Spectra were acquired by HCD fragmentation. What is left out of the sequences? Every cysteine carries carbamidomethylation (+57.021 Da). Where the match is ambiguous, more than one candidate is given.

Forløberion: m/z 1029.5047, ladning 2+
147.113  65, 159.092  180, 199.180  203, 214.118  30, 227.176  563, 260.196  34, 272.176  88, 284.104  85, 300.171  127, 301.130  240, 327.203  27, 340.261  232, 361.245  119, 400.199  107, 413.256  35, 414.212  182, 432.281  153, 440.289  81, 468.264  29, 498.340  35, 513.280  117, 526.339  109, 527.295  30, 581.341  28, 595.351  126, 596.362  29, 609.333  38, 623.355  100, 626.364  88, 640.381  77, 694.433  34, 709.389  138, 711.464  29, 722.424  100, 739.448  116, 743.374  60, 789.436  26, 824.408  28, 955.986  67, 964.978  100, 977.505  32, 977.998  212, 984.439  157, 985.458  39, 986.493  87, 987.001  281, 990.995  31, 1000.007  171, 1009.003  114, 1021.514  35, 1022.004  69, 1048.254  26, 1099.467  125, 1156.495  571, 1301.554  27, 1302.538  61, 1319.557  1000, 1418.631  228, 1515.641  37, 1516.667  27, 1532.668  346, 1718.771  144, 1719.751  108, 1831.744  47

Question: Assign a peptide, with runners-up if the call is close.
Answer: ILLWNVYGDCDNYATLK 99%

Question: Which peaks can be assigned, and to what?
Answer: y1 +K at 147.113, y2 +L at 260.196, y3 +T at 361.245, y4 +A at 432.281, y5 +Y at 595.351, y6 +N at 709.389, y7 +D at 824.408, y8 +C at 984.439, y9 +D at 1099.467, y10 +G at 1156.495, y11 +Y at 1319.557, y12 +V at 1418.631, y13 +N at 1532.668, b2 +IL at 227.176, b3 +L at 340.261, b4 +W at 526.339, b5 +N at 640.381, b6 +V at 739.448, y11-H2O at 1301.554, y11-NH3 at 1302.538, y13-NH3 at 1515.641, b5-NH3 at 623.355, b6-NH3 at 722.424, a2 at 199.180, int NV at 214.118, int LW-CO at 272.176, int LW at 300.171, int WN at 301.130, int WNV at 400.199, int LLW at 413.256, int LWN at 414.212, int LWNV at 513.280, int LLWN at 527.295, immonium W at 159.092

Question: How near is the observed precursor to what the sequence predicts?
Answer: +1.0 ppm, based on a calculated m/z of 1029.5037.

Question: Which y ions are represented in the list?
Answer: y1, y2, y3, y4, y5, y6, y7, y8, y9, y10, y11, y12 and y13.

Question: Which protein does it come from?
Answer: U5 small nuclear ribonucleoprotein 40 kDa protein (SNRNP40, Q96DI7), residues 90 to 106.